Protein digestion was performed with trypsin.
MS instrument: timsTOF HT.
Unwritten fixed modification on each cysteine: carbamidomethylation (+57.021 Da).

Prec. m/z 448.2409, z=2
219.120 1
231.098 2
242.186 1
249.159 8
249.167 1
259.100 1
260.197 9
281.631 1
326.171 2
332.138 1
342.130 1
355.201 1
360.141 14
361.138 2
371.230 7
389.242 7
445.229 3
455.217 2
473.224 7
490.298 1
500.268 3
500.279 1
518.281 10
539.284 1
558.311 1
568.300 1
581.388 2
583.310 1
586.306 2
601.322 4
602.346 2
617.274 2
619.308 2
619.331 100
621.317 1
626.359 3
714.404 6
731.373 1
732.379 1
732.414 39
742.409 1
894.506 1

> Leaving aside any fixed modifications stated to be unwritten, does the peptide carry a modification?
No.

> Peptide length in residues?
The peptide is 7 residues long.

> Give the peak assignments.
y2 +LK (260.197), y3 +E (389.242), y4 +E (518.281), y5 +T (619.331), y6 +I (732.414), y2-H2O (242.186), y3-H2O (371.230), y4-H2O (500.268), y5-H2O (601.322), y6-H2O (714.404), a2 (249.159), internal TE (231.098), internal TEE-H2O (342.130), internal TEE (360.141), internal ITEE (473.224)

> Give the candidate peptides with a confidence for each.
YITEELK
How sure: 0.99

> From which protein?
DNA mismatch repair protein MutS (mutS, A0A3M7TBZ2), residues 496 to 502; number of other genes with the same peptide: 1.

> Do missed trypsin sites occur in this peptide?
Missed sites: 0.

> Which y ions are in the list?
y2, y3, y4, y5 and y6.

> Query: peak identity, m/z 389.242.
m/z 389.242 corresponds to y3, i.e. the last 3 residues (ELK), charge 1+.